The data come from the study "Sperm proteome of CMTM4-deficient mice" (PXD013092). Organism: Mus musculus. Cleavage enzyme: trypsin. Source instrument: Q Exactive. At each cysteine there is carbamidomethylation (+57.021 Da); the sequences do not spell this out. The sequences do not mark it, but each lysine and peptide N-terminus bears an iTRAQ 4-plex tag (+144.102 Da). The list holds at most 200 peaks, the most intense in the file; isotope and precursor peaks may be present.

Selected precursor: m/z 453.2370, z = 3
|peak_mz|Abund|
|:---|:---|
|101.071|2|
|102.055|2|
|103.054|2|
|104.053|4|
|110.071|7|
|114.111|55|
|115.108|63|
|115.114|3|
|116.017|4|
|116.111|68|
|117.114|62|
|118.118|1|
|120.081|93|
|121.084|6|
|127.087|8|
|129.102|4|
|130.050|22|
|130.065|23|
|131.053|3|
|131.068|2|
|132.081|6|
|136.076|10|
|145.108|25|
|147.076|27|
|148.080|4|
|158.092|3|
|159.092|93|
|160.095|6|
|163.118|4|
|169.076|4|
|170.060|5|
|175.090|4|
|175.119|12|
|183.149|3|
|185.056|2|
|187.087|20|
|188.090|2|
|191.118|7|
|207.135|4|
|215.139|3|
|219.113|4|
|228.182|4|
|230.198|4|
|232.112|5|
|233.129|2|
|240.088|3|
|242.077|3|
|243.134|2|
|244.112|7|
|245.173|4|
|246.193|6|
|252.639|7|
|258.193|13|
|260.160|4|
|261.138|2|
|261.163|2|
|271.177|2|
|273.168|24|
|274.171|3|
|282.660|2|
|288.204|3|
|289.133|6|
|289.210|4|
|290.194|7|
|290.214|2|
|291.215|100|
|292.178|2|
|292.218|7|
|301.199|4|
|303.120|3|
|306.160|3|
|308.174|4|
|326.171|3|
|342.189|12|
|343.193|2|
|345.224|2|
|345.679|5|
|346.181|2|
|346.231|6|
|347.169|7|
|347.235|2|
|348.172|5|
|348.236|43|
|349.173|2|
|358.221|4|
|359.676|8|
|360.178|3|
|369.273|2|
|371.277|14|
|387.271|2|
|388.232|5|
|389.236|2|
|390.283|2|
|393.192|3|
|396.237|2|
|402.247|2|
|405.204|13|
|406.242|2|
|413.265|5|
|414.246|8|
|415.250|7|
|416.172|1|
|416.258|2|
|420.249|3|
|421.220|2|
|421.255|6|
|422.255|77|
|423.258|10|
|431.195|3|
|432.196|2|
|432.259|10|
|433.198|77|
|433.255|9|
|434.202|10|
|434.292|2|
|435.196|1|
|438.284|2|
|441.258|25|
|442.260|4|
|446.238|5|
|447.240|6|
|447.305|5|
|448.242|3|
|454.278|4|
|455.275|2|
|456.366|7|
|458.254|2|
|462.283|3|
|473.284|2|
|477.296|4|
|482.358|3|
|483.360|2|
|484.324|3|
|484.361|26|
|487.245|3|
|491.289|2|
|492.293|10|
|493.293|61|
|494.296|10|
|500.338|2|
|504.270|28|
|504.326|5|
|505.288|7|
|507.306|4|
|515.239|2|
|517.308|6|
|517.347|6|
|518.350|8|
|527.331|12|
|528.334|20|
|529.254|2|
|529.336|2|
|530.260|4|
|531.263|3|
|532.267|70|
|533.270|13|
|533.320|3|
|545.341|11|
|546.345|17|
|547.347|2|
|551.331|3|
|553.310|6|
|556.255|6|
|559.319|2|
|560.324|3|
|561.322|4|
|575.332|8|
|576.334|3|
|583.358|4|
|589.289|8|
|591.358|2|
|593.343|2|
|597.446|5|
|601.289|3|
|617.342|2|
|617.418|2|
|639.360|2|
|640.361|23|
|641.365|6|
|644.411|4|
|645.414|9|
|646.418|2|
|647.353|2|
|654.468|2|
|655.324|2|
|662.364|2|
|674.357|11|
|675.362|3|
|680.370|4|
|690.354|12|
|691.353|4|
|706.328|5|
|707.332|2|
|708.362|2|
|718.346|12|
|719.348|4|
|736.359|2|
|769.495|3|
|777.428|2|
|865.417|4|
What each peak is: 101.071: immonium Q; 104.053: immonium M; 114.111: reporter ion; 115.108: reporter ion; 115.114: reporter ion; 116.111: reporter ion; 117.114: reporter ion; 118.118: reporter ion M+1; 120.081: immonium F; 121.084: immonium F M+1; 145.108: intact tag; 159.092: immonium W; 160.095: immonium W M+1; 191.118: FA-CO internal; 219.113: FA internal; 245.173: a1; 273.168: b1; 274.171: b1 M+1; 291.215: y1; 292.218: y1 M+1; 405.204: a2; 416.172: b2-NH3; 422.255: y2; 423.258: y2 M+1; 433.198: b2; 434.202: b2 M+1; 493.293: y3; 494.296: y3 M+1; 504.270: a3; 515.239: b3-NH3; 532.267: b3; 533.270: b3 M+1; 640.361: y4; 641.365: y4 M+1; 690.354: a4; 691.353: a4 M+1; 718.346: b4; 719.348: b4 M+1; 865.417: b5
Best hit: QCVWFAMK, probability 0.99
PTMs: only the fixed ones; Molecular formula: C57[13C]6H96N14[15N]2O13S2; Precursor error: -2.5 ppm; Share of listed intensity explained: 55%; Bond coverage: 7 of 7; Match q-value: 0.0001